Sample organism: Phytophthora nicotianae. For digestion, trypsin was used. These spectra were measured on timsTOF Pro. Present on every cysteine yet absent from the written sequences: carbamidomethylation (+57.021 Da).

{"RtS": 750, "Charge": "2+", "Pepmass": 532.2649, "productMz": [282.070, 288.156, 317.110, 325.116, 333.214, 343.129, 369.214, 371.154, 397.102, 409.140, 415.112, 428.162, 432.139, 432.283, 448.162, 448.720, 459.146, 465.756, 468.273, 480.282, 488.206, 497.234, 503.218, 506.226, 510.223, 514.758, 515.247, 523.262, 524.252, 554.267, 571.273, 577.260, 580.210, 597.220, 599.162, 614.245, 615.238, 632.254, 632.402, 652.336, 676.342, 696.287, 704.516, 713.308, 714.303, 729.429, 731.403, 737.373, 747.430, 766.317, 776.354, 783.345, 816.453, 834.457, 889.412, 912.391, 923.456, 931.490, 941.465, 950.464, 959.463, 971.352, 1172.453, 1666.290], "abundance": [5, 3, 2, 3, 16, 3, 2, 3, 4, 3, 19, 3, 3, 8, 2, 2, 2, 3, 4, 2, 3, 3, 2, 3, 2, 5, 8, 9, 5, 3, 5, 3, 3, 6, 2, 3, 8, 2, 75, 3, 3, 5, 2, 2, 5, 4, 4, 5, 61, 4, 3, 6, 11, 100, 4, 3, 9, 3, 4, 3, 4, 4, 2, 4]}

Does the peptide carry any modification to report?
The answer is no.

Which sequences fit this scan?
DNSDVTVSVK
Probability: 99%

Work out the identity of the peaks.
333.214 → y3
432.283 → y4
632.402 → y6
747.430 → y7
834.457 → y8
317.110 → b3
432.139 → b4
632.254 → b6
816.453 → y8-18
415.112 → b4-17
614.245 → b6-18
713.308 → b7-18
714.303 → b7-17
523.262 → p-18^2+
288.156 → int TVS

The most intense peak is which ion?
The signal at m/z 834.457 corresponds to y8, namely the last 8 residues (SDVTVSVK), charge 1+.

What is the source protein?
Glycosyl hydrolase family 30 TIM-barrel domain-containing protein (L916_02850, W2JP47), residues 515 to 524 (other genes whose proteins hold it: 2).